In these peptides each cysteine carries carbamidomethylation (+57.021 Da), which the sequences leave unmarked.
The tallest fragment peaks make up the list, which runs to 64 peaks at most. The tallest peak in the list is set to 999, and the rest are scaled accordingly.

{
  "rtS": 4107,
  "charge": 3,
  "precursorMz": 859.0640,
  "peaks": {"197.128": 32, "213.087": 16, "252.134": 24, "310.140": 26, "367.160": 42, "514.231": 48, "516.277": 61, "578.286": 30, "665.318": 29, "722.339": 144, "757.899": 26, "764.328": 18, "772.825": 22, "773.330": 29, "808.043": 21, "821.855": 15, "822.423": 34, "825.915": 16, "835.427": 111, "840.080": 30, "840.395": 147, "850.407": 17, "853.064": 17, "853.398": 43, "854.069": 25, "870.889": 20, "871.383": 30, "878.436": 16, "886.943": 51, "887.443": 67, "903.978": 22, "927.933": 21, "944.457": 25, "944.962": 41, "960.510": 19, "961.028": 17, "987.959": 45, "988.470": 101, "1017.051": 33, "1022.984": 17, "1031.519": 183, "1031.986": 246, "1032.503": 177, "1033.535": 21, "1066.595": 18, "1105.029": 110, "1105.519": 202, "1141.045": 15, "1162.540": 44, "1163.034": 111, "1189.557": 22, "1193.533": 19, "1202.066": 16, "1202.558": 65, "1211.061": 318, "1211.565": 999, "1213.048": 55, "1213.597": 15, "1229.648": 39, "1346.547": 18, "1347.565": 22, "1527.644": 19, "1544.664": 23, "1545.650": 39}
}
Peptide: GPPDFSSDEEREPTPVLGSGTSTGR (0.99)
Modified residues: none
Share of listed intensity explained: 40%
Order taken from the database: G1-P2, R11-E12, P13-T14, P15-V16, G20-R25
Peak annotations: y23++ at 1211.061; y8+ at 722.339; y9+ at 835.427; y22++ isotope at 1163.034; y21++ at 1105.029; y17++ isotope at 887.443; y23-NH3++ at 1202.558; y11++ at 516.277; y17++ at 886.943; b5+ at 514.231; y19++ at 987.959; y22++ at 1162.540; prec-NH3+++ at 853.398; b4+ at 367.160; y18++ isotope at 944.962; y13+ at 1229.648; y16++ at 822.423; y6+ at 578.286; b14++ isotope at 773.330; y7+ at 665.318; int PPD at 310.140; y15++ at 757.899; y18++ at 944.457; b3+ at 252.134; b14+ at 1544.664; b14++ at 772.825; b16++ at 870.889; b14-NH3+ at 1527.644; b14-NH3++ at 764.328; b12+ at 1346.547; prec-H2O+++ at 853.064; y20-NH3++ at 1022.984; y17-NH3++ at 878.436; y23-H2O++ at 1202.066

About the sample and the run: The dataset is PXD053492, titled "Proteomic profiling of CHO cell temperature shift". Organism(s): Cricetulus griseus. Conditions of this sample: strain: CHO-K1 (monoclonal antibody producing); material: cells; medium: SFM-II; treatment: 37 °C (no shift). Enzymatic digestion was performed using trypsin. For these measurements the instrument was Orbitrap Eclipse and fragmentation was done by HCD.